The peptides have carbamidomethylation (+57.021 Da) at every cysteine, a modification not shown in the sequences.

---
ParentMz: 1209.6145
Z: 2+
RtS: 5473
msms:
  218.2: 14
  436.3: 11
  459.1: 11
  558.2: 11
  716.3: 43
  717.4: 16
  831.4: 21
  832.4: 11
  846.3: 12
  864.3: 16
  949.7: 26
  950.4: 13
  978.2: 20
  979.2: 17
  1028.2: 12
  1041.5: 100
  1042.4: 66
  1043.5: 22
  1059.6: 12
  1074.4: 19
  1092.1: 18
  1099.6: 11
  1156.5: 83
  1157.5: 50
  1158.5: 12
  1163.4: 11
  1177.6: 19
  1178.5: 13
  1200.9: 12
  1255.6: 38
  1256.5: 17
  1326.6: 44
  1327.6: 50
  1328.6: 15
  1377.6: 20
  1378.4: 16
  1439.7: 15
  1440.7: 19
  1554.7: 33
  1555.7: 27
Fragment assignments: 218.2 -> y2, 558.2 -> y5, 716.3 -> y7, 831.4 -> y8, 1041.5 -> y10, 1156.5 -> y11, 1255.6 -> y12, 1326.6 -> y13, 1439.7 -> y14, 1554.7 -> y15, 949.7 -> y18++, 978.2 -> y19++, 1059.6 -> y20++, 864.3 -> b9, 1163.4 -> b12, 1377.6 -> b14, 846.3 -> b9-H2O, 1074.4 -> b11-H2O, 717.4 -> y7 isotope, 832.4 -> y8 isotope, 1042.4 -> y10 isotope, 1157.5 -> y11 isotope, 1256.5 -> y12 isotope, 1378.4 -> b14 isotope, 1555.7 -> y15 isotope
Suggested sequence: VGSGYGPM(+15.99)VDIAVDPIDGTNLIAK
Certainty: very strong
Modifications: oxidation on M8
Formula: C106H172N26O36S
Theoretical neutral mass: 2417.2148 Da
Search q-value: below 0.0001
Source protein: Fructose-1,6-bisphosphatase (glpX, D6GTZ3)
Measured neutral mass: 2417.214 Da

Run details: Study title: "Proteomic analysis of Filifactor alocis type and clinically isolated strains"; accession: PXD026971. Biological source: Filifactor alocis. Proteolysis was carried out with trypsin. Spectra were recorded on Orbitrap Fusion using HCD fragmentation. MS2 resolution: low (0.5 m/z tolerance).